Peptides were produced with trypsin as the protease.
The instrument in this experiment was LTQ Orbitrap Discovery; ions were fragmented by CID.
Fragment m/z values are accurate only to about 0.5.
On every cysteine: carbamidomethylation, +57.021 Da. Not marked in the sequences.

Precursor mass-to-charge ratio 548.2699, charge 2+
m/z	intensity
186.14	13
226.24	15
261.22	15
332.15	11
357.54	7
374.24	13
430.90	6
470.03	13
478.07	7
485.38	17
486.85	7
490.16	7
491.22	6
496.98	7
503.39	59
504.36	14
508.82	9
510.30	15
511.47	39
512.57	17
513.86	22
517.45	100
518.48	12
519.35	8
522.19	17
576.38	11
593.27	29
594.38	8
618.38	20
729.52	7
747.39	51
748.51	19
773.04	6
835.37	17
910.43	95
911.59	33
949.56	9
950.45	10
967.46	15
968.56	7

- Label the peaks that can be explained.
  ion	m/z
y7	910.43
y4	503.39
y6	747.39
y7 iso1	911.59
b5	593.27
y5	618.38
y6 iso1	748.51
b7	835.37
y4-18	485.38
y2	261.22
y4 iso1	504.36
y3	374.24
b2	186.14
b3-17	332.15
b8	949.56
b5 iso1	594.38

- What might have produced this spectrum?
  1. GKYEDEINK (99%)

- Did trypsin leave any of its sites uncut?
  1, on the C-terminal side of K2.

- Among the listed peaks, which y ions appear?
  y2, y3, y4, y5, y6 and y7.

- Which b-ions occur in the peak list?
  b2, b5, b7 and b8.

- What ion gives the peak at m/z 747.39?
  The signal at m/z 747.39 is annotated y6: the last 6 residues (EDEINK), charge 1+.